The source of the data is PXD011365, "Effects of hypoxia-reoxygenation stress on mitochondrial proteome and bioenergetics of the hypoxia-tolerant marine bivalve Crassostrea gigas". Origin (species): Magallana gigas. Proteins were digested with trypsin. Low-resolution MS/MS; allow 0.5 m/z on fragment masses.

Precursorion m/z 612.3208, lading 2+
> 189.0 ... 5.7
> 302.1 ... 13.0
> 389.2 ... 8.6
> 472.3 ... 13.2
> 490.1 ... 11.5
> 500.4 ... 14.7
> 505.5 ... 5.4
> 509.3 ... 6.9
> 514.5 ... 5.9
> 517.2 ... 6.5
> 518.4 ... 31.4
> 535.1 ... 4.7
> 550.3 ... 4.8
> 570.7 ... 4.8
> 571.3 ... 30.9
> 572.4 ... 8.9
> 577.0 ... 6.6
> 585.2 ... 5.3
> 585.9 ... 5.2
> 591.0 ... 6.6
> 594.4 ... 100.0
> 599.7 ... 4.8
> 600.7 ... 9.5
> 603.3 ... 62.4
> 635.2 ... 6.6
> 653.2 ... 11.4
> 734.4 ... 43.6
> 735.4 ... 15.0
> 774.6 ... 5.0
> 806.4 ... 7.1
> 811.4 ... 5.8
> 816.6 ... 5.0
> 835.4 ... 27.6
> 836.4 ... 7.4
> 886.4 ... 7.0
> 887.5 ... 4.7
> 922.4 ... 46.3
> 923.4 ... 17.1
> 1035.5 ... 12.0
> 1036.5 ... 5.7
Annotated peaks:
mz,ion
189.0,b2
302.1,b3
389.2,b4
472.3,b5-H2O
490.1,b5
509.3,y9-H2O++
518.4,y9++
571.3,y5
572.4,y5 isotope
603.3,parent-H2O++
635.2,b6-H2O
653.2,b6
734.4,y6
735.4,y6 isotope
835.4,y7
836.4,y7 isotope
922.4,y8
923.4,y8 isotope
1035.5,y9
1036.5,y9 isotope
Sequence: GMLSTYPDVLK (high)
Chemical formula: C55H90N12O17S; Calculated mass: 1222.6268 Da; Precursor mass error: +0.2 ppm; Share of listed intensity explained: 64%; Bond coverage: 5 of 10; Neutral mass: 1222.627 Da